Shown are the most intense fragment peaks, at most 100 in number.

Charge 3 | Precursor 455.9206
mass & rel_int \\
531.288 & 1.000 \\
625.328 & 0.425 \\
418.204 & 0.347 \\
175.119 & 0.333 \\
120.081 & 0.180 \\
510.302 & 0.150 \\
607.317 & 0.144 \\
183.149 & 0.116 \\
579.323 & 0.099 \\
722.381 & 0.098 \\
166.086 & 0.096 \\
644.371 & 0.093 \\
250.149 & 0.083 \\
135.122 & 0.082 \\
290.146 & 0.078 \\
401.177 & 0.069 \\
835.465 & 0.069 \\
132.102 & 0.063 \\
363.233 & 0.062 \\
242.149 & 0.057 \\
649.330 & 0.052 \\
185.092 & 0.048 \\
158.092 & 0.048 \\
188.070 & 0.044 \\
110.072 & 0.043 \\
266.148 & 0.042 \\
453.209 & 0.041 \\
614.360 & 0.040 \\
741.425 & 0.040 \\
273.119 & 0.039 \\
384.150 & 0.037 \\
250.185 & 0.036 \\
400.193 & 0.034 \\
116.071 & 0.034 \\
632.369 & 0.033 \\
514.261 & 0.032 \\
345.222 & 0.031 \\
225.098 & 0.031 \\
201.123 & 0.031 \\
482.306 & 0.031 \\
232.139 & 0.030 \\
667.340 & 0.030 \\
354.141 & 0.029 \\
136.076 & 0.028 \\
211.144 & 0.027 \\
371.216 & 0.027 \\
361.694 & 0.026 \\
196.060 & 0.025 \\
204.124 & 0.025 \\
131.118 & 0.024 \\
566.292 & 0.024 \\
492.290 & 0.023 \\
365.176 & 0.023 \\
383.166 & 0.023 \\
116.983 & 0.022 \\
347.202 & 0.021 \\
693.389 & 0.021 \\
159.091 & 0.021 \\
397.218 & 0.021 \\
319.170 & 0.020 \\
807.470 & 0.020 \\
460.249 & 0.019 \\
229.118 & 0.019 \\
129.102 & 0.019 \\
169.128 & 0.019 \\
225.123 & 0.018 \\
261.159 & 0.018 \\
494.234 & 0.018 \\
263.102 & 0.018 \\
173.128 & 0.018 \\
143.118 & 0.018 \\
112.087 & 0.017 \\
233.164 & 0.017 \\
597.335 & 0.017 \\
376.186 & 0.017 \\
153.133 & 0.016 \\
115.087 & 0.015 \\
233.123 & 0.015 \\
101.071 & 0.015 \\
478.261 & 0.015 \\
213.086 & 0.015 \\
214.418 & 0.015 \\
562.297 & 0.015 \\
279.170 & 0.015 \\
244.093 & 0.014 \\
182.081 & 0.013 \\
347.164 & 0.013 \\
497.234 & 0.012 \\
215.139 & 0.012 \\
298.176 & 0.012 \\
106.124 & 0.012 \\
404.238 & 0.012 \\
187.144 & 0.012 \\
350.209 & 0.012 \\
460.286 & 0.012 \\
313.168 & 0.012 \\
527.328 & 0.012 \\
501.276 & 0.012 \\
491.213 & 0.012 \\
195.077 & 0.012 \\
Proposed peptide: ISAMKIPLYSSR - 65%
Precursor neutral mass: 1364.740 Da
Fragment ions: 175.119 = y1 +R, 625.328 = y5, 313.168 = y5²⁺, 722.381 = y6 +P, 361.694 = y6²⁺, 835.465 = y7 +I, 201.123 = b2 +IS, 531.288 = b5 +AMK, 266.148 = b5²⁺, 644.371 = b6 +I, 741.425 = b7 +P, 371.216 = b7²⁺, 158.092 = y1-NH3, 494.234 = y4-H2O, 607.317 = y5-H2O, 514.261 = b5-NH3, 173.128 = a2, 183.149 = internal IP-CO, 211.144 = internal IP, 112.087 = imm. R-NH3, 136.076 = imm. Y

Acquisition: The sample was obtained from Mus musculus. Bone/cartilage: DTT/IAA, 4 M GuHCl, trypsin; plasma and cryomilled skin: urea/SDS extraction, methanol/chloroform precipitation, trypsin; C18 SPE. Nano-LC (50 cm EASY-Spray, 60 min gradient) on Orbitrap Fusion Lumos or Q Exactive HF. Sample details: treatment: pulsed SILAC heavy lysine diet. Cleavage enzyme: trypsin. The peptide ions were fragmented by HCD.